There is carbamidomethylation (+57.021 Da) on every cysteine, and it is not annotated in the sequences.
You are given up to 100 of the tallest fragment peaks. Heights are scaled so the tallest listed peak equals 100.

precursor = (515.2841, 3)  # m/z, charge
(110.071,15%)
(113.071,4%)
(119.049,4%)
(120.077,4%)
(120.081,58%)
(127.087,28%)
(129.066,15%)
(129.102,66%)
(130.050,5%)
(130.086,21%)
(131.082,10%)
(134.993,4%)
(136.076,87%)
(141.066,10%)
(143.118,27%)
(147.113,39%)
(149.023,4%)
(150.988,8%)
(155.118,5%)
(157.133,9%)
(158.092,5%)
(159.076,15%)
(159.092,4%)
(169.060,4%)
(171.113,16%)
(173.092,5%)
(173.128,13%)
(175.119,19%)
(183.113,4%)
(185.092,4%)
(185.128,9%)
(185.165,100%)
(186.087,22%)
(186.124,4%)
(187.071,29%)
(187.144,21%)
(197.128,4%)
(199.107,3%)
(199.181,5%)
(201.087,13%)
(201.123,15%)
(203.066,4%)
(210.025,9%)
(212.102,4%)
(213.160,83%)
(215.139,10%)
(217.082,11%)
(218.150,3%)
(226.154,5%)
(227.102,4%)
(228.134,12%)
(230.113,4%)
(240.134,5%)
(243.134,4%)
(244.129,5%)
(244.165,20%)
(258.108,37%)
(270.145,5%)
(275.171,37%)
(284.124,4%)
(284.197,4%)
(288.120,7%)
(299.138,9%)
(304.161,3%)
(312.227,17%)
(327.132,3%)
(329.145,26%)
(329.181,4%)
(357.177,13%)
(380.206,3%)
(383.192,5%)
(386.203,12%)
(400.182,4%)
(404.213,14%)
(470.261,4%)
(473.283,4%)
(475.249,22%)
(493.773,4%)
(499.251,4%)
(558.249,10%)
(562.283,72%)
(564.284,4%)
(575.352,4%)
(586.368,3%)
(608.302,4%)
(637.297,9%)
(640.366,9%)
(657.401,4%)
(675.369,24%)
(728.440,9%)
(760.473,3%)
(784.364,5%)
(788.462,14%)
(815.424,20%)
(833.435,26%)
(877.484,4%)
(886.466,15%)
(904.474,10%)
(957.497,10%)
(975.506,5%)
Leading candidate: VLVAGEAAGTLSAEGAK
ID confidence: secure, 99%
PTMs: none; Precursor mass error: +3.3 ppm; Intensity explained: 51%
Ions assigned: 129.102 [y(1)-H2O] | 130.086 [y(1)-NH3] | 147.113 [y(1)] | 185.165 [a(2)] | 201.123 [y(2)-NH3] | 212.102 [AGT-H2O internal] | 213.160 [b(2)] | 218.150 [y(2)] | 228.134 [VAG internal] | 230.113 [AGT internal] | 258.108 [AGE internal] | 275.171 [y(3)] | 284.197 [LVA internal] | 288.120 [SAE internal] | 312.227 [b(3)] | 329.145 [AGEA internal] | 329.181 [y(7)-H2O++] | 357.177 [VAGE internal] | 386.203 [y(4)-H2O] | 404.213 [y(4)] | 475.249 [y(5)] | 562.283 [y(6)] | 640.366 [b(7)] | 675.369 [y(7)] | 815.424 [y(9)-H2O] | 833.435 [y(9)] | 886.466 [y(10)-H2O] | 904.474 [y(10)] | 957.497 [y(11)-H2O] | 975.506 [y(11)]

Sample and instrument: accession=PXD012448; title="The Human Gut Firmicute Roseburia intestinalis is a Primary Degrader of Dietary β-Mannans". The sample material stems from Roseburia intestinalis L1-82. The peptides result from digestion with trypsin. Fragmentation by HCD; spectra measured on Q Exactive.